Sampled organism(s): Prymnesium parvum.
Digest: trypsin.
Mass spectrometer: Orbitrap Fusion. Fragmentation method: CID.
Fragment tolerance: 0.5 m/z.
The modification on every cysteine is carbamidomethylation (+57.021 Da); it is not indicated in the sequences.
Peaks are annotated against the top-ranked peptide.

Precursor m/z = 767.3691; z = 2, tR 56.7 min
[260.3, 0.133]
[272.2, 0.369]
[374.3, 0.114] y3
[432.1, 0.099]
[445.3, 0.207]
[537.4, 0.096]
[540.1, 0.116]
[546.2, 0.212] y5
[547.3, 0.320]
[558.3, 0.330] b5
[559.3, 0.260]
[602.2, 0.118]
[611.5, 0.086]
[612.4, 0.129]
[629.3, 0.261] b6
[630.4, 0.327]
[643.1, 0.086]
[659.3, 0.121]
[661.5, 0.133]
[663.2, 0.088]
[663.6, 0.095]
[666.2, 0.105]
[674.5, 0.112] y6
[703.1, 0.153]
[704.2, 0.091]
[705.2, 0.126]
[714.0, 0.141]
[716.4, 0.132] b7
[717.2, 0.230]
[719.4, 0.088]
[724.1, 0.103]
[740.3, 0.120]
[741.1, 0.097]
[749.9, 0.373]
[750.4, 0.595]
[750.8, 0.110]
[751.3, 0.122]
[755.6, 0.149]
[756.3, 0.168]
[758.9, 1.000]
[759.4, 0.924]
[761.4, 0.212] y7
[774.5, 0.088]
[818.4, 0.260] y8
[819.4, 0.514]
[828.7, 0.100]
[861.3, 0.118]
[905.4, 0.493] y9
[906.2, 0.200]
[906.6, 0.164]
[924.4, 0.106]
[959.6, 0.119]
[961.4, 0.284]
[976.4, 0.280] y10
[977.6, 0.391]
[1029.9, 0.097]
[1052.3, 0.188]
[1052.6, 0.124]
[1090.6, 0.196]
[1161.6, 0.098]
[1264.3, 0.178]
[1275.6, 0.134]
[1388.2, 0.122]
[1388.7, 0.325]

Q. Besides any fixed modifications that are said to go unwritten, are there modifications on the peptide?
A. None.

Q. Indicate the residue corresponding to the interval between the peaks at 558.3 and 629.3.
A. The gap is 71.0, which matches alanine (A), residue mass 71.0.

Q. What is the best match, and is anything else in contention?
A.
1. DSELLASGSQDGNIK, secure, 99%

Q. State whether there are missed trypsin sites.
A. No, none.

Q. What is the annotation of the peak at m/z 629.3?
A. For m/z 629.3, the assignment is b6: the first 6 residues (DSELLA), charge 1+.

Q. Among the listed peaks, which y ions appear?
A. y3, y5, y6, y7, y8, y9 and y10.

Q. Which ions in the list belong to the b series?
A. b5, b6 and b7.